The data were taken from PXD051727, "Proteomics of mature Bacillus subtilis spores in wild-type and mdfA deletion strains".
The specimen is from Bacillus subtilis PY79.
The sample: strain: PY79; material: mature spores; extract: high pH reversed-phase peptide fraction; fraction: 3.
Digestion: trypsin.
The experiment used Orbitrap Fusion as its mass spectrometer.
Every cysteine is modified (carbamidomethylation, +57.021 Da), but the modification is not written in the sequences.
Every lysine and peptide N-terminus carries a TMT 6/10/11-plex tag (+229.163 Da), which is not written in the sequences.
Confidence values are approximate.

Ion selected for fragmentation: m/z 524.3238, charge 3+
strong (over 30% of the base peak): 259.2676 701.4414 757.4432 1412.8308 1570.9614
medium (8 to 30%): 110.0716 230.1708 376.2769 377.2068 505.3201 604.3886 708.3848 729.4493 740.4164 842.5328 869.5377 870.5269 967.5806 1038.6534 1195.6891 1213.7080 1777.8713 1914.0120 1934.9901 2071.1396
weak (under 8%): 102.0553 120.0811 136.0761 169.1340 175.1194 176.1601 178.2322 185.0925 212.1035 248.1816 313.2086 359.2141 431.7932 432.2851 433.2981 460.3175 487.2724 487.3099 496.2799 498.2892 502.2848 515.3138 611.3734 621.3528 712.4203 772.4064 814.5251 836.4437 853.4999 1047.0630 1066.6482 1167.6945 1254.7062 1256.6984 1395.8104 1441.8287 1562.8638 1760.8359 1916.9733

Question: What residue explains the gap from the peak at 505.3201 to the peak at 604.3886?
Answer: For a gap of 99.0685, the match is valine (V), with residue mass 99.0684.

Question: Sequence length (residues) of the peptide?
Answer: It contains 9 residues.

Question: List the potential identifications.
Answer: ERLELPVEK (secure)

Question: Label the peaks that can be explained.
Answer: 102.06: imm E | 230.17: intact tag | 359.21: b1 | 376.28: y1 | 487.31: y2-H2O | 498.29: b2-NH3 | 505.32: y2 | 515.31: b2 | 604.39: y3 | 611.37: b3-NH3 | 701.44: y4 | 729.45: a4 | 740.42: b4-NH3 | 757.44: b4 | 814.53: y5 | 842.53: a5 | 853.50: b5-NH3 | 870.53: b5 | 967.58: b6 | 1038.65: a7 | 1066.65: b7 | 1167.69: a8 | 1195.69: b8 | 1570.96: prec

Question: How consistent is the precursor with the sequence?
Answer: The calculated m/z comes out at 524.3238, for an error of 0.0 ppm.

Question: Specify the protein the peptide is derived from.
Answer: Beta-ketoacyl-[acyl-carrier-protein] synthase III 1 (fabHA, O34746), residues 249 to 257.